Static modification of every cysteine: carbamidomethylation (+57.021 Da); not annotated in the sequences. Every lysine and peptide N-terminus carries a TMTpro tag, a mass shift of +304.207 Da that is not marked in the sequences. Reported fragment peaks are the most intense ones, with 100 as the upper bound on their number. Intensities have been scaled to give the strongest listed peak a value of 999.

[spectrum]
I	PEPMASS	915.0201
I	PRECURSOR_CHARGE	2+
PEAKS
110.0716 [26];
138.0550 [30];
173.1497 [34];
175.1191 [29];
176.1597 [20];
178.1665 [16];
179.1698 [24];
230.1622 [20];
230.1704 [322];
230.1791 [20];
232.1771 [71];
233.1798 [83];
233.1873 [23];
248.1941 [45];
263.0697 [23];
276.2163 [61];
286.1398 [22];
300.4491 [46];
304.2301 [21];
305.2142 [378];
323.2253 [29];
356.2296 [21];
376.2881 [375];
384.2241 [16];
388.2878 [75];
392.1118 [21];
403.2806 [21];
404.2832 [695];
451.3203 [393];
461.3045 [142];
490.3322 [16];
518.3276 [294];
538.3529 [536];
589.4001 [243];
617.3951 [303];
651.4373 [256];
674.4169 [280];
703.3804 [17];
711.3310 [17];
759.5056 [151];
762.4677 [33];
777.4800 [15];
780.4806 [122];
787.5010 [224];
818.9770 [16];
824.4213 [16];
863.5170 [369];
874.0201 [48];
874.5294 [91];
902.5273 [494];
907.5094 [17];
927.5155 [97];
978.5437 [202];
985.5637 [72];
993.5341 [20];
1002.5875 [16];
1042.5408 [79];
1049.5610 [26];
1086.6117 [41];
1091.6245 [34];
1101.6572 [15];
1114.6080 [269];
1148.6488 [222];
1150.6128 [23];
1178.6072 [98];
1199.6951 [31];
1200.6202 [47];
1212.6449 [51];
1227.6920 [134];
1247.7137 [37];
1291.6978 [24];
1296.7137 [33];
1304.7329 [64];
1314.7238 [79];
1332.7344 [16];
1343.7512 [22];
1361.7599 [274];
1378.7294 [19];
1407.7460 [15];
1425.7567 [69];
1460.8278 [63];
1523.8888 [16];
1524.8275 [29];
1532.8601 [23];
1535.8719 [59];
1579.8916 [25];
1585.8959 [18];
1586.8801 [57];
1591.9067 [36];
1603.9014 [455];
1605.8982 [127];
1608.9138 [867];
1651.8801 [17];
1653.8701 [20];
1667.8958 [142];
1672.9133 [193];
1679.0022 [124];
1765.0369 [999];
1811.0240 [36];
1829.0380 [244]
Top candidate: VGGVGIDM[Oxidation]EISK (confident, 99%)
Formula: C67[13C]14H139N15[15N]4O25S | Precursor error: -0.3 ppm | Intensity explained: 61% | Bond coverage: 11 of 11 | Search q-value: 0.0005 | Species: Homo sapiens | Cleavage: one end was not made by the enzyme
Ions assigned: 286.1398 (int(GID)); 305.2142 (tag ion); 376.2881 (a1+); 392.1118 (int(DM[Oxidation]E)); 404.2832 (b1+); 451.3203 (y1+); 461.3045 (b2+); 490.3322 (a3+); 518.3276 (b3+); 538.3529 (y2+); 589.4001 (a4+); 617.3951 (b4+); 651.4373 (y3+); 674.4169 (b5+); 759.5056 (a6+); 762.4677 (y4-H2O+); 780.4806 (y4+); 787.5010 (b6+); 863.5170 (y5-CH4SO+); 874.5294 (a7+); 902.5273 (b7+); 927.5155 (y5+); 978.5437 (y6-CH4SO+); 985.5637 (b8-CH4SO+); 1042.5408 (y6+); 1049.5610 (b8+); 1091.6245 (y7-CH4SO+); 1114.6080 (b9-CH4SO+); 1148.6488 (y8-CH4SO+); 1150.6128 (a9+); 1178.6072 (b9+); 1212.6449 (y8+); 1227.6920 (b10-CH4SO+); 1247.7137 (y9-CH4SO+); 1291.6978 (b10+); 1304.7329 (y10-CH4SO+); 1314.7238 (b11-CH4SO+); 1361.7599 (y11-CH4SO+); 1378.7294 (b11+); 1407.7460 (y11-H2O+); 1425.7567 (y11+); 1829.0380 (parent+)

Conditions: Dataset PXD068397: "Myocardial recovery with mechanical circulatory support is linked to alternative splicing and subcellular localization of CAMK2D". The sample originates from Homo sapiens. Enzyme used for proteolysis: trypsin. Instrument | Q Exactive HF-X. The peak lists were processed by MaxQuant, which moves fragments of known charge to their 1+ m/z.